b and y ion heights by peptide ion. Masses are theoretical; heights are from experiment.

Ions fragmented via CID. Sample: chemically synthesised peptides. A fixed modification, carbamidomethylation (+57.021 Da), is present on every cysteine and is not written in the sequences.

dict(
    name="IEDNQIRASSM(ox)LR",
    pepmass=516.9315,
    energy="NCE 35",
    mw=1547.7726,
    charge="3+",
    peaks=[(653.830,100,"y11(2+)"),(718.352,67,"y12(2+)"),(243.134,16,"b2"),(596.317,12,"y10(2+)"),(418.724,8,"y7(2+)"),(475.266,8,"y8(2+)"),(680.340,3,"y6"),(358.161,2,"b3"),(435.238,2,"y3"),(539.295,2,"y9(2+)"),(470.746,1,"b8(2+)"),(600.262,1,"b5")]
)

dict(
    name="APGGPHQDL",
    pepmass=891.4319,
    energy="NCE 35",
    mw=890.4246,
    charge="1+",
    peaks=[(723.342,100,"y7"),(666.321,44,"y6"),(645.310,27,"b7"),(760.337,26,"b8"),(609.299,17,"y5"),(820.395,15,"y8"),(512.246,14,"y4"),(517.252,10,"b6"),(375.187,2,"y3")]
)

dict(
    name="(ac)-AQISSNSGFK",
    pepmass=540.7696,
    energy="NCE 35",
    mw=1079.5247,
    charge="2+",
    peaks=[(726.342,100,"y7"),(639.310,58,"y6"),(355.198,46,"b3"),(484.246,45,"y9(2+)"),(242.114,44,"b2"),(839.426,44,"y8"),(442.230,43,"b4"),(552.278,17,"y5"),(934.427,14,"b9"),(529.262,12,"b5"),(438.235,10,"y4"),(730.337,9,"b7"),(351.203,7,"y3"),(294.181,5,"y2"),(643.305,4,"b6"),(787.358,4,"b8"),(363.674,2,"y7(2+)"),(420.217,2,"y8(2+)"),(320.158,1,"y6(2+)")]
)

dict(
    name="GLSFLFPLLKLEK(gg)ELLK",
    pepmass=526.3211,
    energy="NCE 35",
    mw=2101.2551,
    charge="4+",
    peaks=[(644.724,100,"y15(3+)"),(479.973,45,"y11(3+)"),(719.456,44,"y11(2+)"),(614.387,21,"y9(2+)"),(518.297,9,"b5"),(615.713,8,"y14(3+)"),(670.929,7,"y10(2+)"),(849.532,7,"y13(2+)"),(566.690,6,"y13(3+)"),(792.990,6,"y12(2+)"),(373.281,4,"y3"),(615.386,4,"b11(2+)"),(171.113,3,"b2"),(744.461,3,"y5"),(258.145,2,"b3"),(534.320,2,"b13(3+)"),(557.845,2,"y8(2+)"),(665.366,2,"b6"),(502.324,1,"y4"),(528.996,1,"y12(3+)")]
)

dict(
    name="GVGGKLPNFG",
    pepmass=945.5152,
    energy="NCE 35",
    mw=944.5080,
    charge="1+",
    peaks=[(512.319,100,"b6"),(870.483,49,"b9"),(789.425,19,"y8"),(399.235,14,"b5"),(547.287,13,"y5"),(723.415,9,"b8"),(434.203,8,"y4"),(732.404,4,"y7"),(675.382,3,"y6"),(609.372,2,"b7")]
)

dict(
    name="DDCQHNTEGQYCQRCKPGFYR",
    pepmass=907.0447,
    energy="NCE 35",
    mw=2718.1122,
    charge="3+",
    peaks=[(1032.462,100,"y16(2+)"),(1100.992,77,"y17(2+)"),(860.396,72,"y13(2+)"),(975.441,53,"y15(2+)"),(924.917,21,"y14(2+)"),(871.300,19,"b7"),(976.857,18,"b15(2+)"),(639.325,17,"y5"),(831.885,14,"y12(2+)"),(1040.905,12,"b16(2+)"),(656.209,11,"b5"),(767.420,11,"y6"),(770.252,11,"b6"),(818.791,10,"b13(2+)"),(1000.343,10,"b8"),(1165.021,10,"y18(2+)"),(686.324,8,"y10(2+)"),(927.451,6,"y7"),(1273.008,6,"b20(2+)"),(391.092,5,"b3"),(606.309,3,"y9(2+)"),(1083.552,3,"y8"),(519.150,2,"b4"),(542.272,2,"y4"),(754.762,2,"b12(2+)"),(896.842,2,"b14(2+)"),(1057.364,2,"b9"),(1185.422,2,"b10"),(1348.486,2,"b11"),(464.229,1,"y7(2+)"),(1089.431,1,"b17(2+)"),(1245.036,1,"y19(2+)")]
)

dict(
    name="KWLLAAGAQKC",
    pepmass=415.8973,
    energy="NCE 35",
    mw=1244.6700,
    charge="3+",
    peaks=[(406.245,100,"b8(2+)"),(282.134,97,"y5(2+)"),(370.726,93,"b7(2+)"),(317.652,90,"y6(2+)"),(612.387,81,"b5"),(435.202,79,"y3"),(534.322,75,"b10(2+)"),(563.261,75,"y5"),(342.216,73,"b6(2+)"),(683.424,60,"b6"),(506.239,47,"y4"),(307.143,26,"y2"),(409.713,24,"y8(2+)"),(179.048,23,"y1"),(353.171,21,"y7(2+)"),(541.350,21,"b4"),(740.445,21,"b7"),(253.623,19,"y4(2+)"),(428.266,14,"b3"),(470.274,14,"b9(2+)"),(634.298,11,"y6"),(218.105,8,"y3(2+)"),(559.295,8,"y10(2+)"),(939.541,5,"b9"),(315.182,3,"b2"),(811.482,3,"b8"),(271.178,2,"b4(2+)"),(705.335,2,"y7")]
)

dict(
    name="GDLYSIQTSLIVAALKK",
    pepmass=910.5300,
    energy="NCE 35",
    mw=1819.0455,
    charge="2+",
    peaks=[(1171.741,100,"y11"),(1043.682,72,"y10"),(824.506,54,"y15(2+)"),(878.425,54,"b8"),(1371.857,41,"y13"),(942.635,39,"y9"),(767.964,31,"y14(2+)"),(629.434,26,"y6"),(686.432,25,"y13(2+)"),(742.519,25,"y7"),(882.019,25,"y16(2+)"),(855.603,23,"y8"),(1284.825,23,"y12"),(530.366,18,"y5"),(1191.626,16,"b11"),(837.477,10,"b16(2+)"),(459.329,8,"y4"),(642.916,8,"y12(2+)"),(649.319,8,"b6"),(777.378,7,"b7"),(965.457,7,"b9"),(1432.768,7,"b14"),(388.292,5,"y3"),(536.235,5,"b5"),(586.374,5,"y11(2+)"),(1078.542,5,"b10"),(1290.694,5,"b12"),(1361.731,5,"b13"),(286.140,3,"b3"),(471.821,3,"y9(2+)"),(1534.920,3,"y14"),(1545.852,3,"b15"),(1673.947,3,"b16"),(449.203,2,"b4")]
)

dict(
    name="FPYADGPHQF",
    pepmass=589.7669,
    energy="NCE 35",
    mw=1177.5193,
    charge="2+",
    peaks=[(516.233,100,"y9(2+)"),(507.227,99,"b9(2+)"),(934.405,42,"y8"),(885.389,30,"b8"),(700.305,27,"y6"),(771.342,27,"y7"),(431.204,26,"y3"),(245.128,12,"b2"),(467.706,11,"y8(2+)"),(408.192,10,"b3"),(443.198,9,"b8(2+)"),(479.229,9,"b4"),(294.145,8,"y2"),(528.257,5,"y4"),(1031.458,4,"y9"),(350.656,3,"y6(2+)"),(594.256,2,"b5"),(651.277,2,"b6"),(1013.448,2,"b9")]
)

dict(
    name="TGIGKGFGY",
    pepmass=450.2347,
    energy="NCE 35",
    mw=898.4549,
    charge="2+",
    peaks=[(628.309,100,"y6"),(371.200,35,"y7(2+)"),(741.393,30,"y7"),(272.160,17,"b3"),(661.367,12,"b7"),(718.388,12,"b8"),(239.103,9,"y2"),(159.076,8,"b2"),(798.414,8,"y8"),(182.081,7,"y1"),(571.287,5,"y5"),(329.182,2,"b4"),(399.711,2,"y8(2+)"),(457.277,2,"b5"),(514.298,1,"b6")]
)

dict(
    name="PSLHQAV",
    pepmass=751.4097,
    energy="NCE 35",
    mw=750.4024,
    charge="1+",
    peaks=[(634.331,100,"b6"),(563.294,70,"b5"),(435.235,28,"b4"),(454.241,22,"y4"),(567.325,9,"y5"),(654.357,4,"y6"),(317.182,2,"y3")]
)

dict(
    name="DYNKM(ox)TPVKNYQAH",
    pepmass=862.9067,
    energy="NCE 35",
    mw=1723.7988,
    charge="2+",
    peaks=[(805.393,100,"y13(2+)"),(956.495,75,"y8"),(785.372,54,"b13(2+)"),(769.319,46,"b6"),(1569.737,42,"b13"),(1057.542,38,"y9"),(760.374,25,"y6"),(632.279,21,"y5"),(1204.578,21,"y10"),(518.236,17,"y4"),(604.292,17,"b10(2+)"),(965.440,17,"b8"),(1093.535,17,"b9"),(1498.699,17,"b12"),(666.840,12,"y11(2+)"),(668.271,12,"b5"),(723.862,12,"y12(2+)"),(749.853,12,"b12(2+)"),(1370.641,12,"b11"),(521.235,8,"b4"),(685.824,8,"b11(2+)"),(355.172,4,"y3")]
)

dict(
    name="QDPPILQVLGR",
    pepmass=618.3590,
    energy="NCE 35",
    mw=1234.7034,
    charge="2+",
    peaks=[(496.816,100,"y9(2+)"),(992.625,21,"y9"),(685.436,17,"y6"),(572.352,12,"y5"),(444.293,10,"y4"),(232.140,7,"y2"),(345.224,5,"y3"),(244.093,4,"b2"),(895.572,4,"y8"),(1004.578,2,"b9"),(554.330,1,"y10(2+)")]
)